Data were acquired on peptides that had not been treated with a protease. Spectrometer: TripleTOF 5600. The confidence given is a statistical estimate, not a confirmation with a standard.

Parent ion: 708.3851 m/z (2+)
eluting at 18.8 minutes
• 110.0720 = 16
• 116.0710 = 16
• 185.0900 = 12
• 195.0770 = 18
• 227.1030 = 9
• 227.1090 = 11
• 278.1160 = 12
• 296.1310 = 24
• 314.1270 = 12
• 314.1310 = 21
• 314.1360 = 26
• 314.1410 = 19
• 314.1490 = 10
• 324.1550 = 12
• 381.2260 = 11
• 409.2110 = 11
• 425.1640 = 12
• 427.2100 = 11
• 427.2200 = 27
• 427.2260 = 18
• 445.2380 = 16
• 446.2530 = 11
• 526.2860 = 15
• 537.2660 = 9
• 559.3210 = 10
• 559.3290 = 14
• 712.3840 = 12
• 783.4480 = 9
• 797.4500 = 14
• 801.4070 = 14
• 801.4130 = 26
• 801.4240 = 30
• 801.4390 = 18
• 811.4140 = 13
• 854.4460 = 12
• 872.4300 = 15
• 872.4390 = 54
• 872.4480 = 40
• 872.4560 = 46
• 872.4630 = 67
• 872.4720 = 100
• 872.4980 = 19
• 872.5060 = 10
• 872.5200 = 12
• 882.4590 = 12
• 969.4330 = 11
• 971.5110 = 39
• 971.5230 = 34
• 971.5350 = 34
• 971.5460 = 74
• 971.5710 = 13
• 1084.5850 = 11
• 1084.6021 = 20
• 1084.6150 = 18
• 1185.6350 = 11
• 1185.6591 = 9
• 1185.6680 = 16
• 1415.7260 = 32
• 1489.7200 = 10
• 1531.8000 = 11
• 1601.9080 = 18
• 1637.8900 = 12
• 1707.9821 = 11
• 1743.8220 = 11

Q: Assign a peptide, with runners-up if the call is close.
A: ETTLVANQLREAA
Confidence: firm
Next best: none in contention

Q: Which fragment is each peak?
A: 314.1360 b3-H2O | 427.2200 b4-H2O | 445.2380 b4 | 526.2860 b5-H2O | 559.3210 y5 | 801.4240 y7 | 854.4460 y8-H2O | 872.4560 y8 | 971.5230 y9 | 1084.6150 y10 | 1185.6591 y11

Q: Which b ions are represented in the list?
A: b4.

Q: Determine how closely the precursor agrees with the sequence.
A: That is an error of +9.9 ppm, since the calculated m/z is 708.3781.

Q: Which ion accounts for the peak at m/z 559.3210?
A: The signal at m/z 559.3210 is annotated y5: the last 5 residues (LREAA), charge 1+.